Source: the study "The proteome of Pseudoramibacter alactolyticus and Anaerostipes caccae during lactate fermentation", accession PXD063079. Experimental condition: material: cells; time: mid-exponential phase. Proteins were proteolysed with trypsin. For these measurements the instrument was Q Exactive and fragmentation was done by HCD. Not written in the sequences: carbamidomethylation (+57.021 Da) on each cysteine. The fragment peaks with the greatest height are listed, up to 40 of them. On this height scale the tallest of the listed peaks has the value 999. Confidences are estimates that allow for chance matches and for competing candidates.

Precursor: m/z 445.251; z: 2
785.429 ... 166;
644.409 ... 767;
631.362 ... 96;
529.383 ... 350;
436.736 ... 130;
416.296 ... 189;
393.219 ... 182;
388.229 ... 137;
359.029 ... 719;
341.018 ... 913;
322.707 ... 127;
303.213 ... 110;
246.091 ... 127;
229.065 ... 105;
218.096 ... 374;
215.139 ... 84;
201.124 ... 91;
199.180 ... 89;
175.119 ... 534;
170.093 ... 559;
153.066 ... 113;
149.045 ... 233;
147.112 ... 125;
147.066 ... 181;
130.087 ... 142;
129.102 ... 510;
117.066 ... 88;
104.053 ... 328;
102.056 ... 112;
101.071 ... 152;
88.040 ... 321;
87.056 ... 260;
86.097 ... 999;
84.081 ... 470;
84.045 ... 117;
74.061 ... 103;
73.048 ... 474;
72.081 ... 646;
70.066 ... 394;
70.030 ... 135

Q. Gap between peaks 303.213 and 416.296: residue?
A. Taking the difference yields 113.083, in agreement with leucine or isoleucine (L/I), residue mass 113.084.

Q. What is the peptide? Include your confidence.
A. NMDLIKR 0.99

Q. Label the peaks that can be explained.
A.
y1 175.119
y2 303.213
y3 416.296
y4 529.383
y5 644.409
y5 2+ 322.707
y6 2+ 388.229
b2 246.091
b2-NH3 229.065
a1 87.056
a2 218.096
p-NH3 2+ 436.736
imm K-NH3 84.081
imm L/I 86.097
imm D 88.040
imm M 104.053

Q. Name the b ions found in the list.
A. b2.

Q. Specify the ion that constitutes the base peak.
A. The peak at m/z 86.097 is imm L/I: the immonium ion of leucine or isoleucine.